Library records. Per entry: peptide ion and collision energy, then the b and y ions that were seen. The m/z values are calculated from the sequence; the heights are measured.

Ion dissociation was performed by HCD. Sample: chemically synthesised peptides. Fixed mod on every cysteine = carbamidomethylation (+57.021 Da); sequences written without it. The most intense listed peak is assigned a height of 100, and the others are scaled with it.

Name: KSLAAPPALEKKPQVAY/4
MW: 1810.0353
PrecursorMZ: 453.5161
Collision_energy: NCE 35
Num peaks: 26
182.081 80 y1+
216.134 7 b2+
253.118 16 y2+
284.676 6 b6++
329.218 11 b3+
333.203 2 b7++
352.187 1 y3+
400.255 60 b4+
417.248 1 y7++
447.591 6 y12+++
471.293 100 b5+
487.293 3 b14+++
538.311 6 y9++
568.345 7 b6+
573.830 9 y10++
577.298 8 y5+
622.356 39 y11++
665.398 1 b7+
670.882 26 y12++
705.393 4 y6+
706.401 2 y13++
736.435 3 b8+
833.488 4 y7+
962.531 4 y8+
1075.615 3 y9+
1146.652 1 y10+

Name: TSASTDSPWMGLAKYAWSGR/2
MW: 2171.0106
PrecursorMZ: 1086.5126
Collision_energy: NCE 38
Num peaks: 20
175.119 18 y1+
189.087 16 b2+
232.140 5 y2+
260.124 7 b3+
319.172 25 y3+
347.156 5 b4+
505.252 21 y4+
576.289 39 y5+
620.319 6 y11++
739.352 37 y6+
761.885 16 y13++
805.401 6 y14++
867.447 35 y7+
938.484 51 y8+
1051.568 18 y9+
1108.590 100 y10+
1239.630 53 y11+
1425.710 23 y12+
1522.762 56 y13+
1609.794 15 y14+

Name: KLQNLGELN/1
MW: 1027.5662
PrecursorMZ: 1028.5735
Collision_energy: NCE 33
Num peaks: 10
133.061 13 y1+
242.186 18 b2+
246.145 16 y2+
370.245 72 b3+
484.288 32 b4+
597.372 98 b5+
654.393 26 b6+
659.336 13 y6+
783.436 100 b7+
896.520 89 b8+

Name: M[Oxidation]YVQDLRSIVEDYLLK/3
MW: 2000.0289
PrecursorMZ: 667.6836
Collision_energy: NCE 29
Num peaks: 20
147.113 20 y1+
260.197 20 y2+
311.106 27 b2+
373.281 4 y3+
410.174 31 b3+
461.726 1 b7++
505.242 6 b8++
536.344 16 y4+
611.318 2 b10++
618.353 4 y10++
651.371 4 y5+
653.260 5 b5+
674.895 87 y11++
732.409 23 y12++
780.414 9 y6+
796.438 77 y13++
845.972 100 y14++
879.482 17 y7+
927.504 28 y15++
1079.598 4 y9+

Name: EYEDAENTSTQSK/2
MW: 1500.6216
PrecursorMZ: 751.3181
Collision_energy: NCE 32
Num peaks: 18
147.113 10 y1+
234.145 45 y2+
293.113 48 b2+
362.203 27 y3+
422.156 7 b3+
463.251 45 y4+
537.183 6 b4+
550.283 61 y5+
608.220 7 b5+
651.331 56 y6+
737.262 3 b6+
765.374 100 y7+
894.416 88 y8+
952.353 1 b8+
965.453 68 y9+
1080.480 87 y10+
1209.523 62 y11+
1372.586 2 y12+

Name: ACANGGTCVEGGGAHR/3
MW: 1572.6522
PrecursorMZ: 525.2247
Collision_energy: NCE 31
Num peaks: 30
175.119 13 y1+
232.075 53 b2+
249.133 3 y5++
277.643 12 y6++
303.112 9 b3+
312.178 7 y2+
342.165 5 y7++
383.215 3 y3+
391.699 3 y8++
417.155 3 b4+
440.236 9 y4+
471.714 10 y9++
474.177 1 b5+
497.258 20 y5+
522.238 7 y10++
531.198 1 b6+
550.749 10 y11++
554.279 100 y6+
579.259 37 y12++
632.246 3 b7+
636.281 42 y13++
671.799 88 y14++
683.322 100 y7+
751.815 4 y15++
782.390 30 y8+
792.276 6 b8+
942.421 20 y9+
1043.469 5 y10+
1100.490 3 y11+
1157.512 4 y12+